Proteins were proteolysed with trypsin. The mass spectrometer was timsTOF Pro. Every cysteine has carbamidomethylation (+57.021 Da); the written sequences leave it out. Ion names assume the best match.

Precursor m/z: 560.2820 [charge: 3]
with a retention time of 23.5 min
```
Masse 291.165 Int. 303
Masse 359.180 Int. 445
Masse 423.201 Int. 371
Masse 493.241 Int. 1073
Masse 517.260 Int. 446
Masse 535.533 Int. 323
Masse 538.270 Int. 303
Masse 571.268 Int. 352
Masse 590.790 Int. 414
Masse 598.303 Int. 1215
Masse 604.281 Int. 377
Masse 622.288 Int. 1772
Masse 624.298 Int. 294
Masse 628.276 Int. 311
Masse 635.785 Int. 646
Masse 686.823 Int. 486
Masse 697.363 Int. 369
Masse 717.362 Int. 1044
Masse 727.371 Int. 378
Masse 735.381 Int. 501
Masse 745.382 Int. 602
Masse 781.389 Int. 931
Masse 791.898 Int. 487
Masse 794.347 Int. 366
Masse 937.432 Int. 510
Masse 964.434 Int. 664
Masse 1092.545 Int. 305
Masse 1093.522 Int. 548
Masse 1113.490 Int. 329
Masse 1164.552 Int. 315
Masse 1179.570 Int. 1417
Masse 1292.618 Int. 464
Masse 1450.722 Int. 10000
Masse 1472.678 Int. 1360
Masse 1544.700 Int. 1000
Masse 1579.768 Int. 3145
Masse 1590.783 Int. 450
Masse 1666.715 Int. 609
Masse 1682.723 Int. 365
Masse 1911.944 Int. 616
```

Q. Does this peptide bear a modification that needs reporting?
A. No modification to report.

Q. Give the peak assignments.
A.
y3: 291.165
y5: 493.241
y6: 622.288
y7: 735.381
y9: 964.434
y10: 1092.545
y11: 1179.570
y13^2: 697.363
y14: 1450.722
y15: 1579.768
y6-18: 604.281
y7-18: 717.362
y7-18^2: 359.180
y15-18^2: 781.389

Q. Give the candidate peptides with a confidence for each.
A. VEGTISKNDLEMASGK
Posterior probability: 99%

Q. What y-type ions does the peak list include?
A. y3, y5, y6, y7, y9, y10, y11, y13, y14 and y15.

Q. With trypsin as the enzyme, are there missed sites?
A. 1 left uncut: after K7.

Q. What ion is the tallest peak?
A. That's y14 at m/z 1450.722, in other words the last 14 residues (GTISKNDLEMASGK), charge 1+.